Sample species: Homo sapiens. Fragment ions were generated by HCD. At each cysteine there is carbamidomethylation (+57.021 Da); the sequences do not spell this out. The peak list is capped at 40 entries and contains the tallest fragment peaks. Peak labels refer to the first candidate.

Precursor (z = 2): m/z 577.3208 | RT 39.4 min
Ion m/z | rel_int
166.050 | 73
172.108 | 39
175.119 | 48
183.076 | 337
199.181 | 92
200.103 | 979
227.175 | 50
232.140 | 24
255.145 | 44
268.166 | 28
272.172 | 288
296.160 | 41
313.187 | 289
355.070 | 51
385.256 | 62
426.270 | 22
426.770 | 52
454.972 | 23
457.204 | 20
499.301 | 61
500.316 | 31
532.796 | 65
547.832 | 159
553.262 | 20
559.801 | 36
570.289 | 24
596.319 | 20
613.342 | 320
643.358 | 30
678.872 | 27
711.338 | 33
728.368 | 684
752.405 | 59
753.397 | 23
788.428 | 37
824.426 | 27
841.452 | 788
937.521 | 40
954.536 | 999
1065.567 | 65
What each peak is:
- 175.119: y1
- 272.172: y2
- 385.256: y3
- 499.301: y4
- 613.342: y5
- 728.368: y6
- 841.452: y7
- 954.536: y8
- 200.103: b2
- 313.187: b3
- 426.270: b4
- 255.145: y2-NH3
- 596.319: y5-NH3
- 711.338: y6-NH3
- 824.426: y7-NH3
- 1065.567: y9-NH3
- 532.796: y9-H2O++
- 183.076: b2-NH3
- 296.160: b3-NH3
- 172.108: a2
- 199.181: internal-LL-CO
- 227.175: internal-LL
- 457.204: internal-LDNN
Proposed sequence: AQLLDNNLPR
Match probability: 0.99
Mods: none
Monoisotopic mass: 1152.6251 Da
Precursor mass error: +1.7 ppm
Neutral mass: 1152.627 Da
Order not shown by the fragments: A1-Q2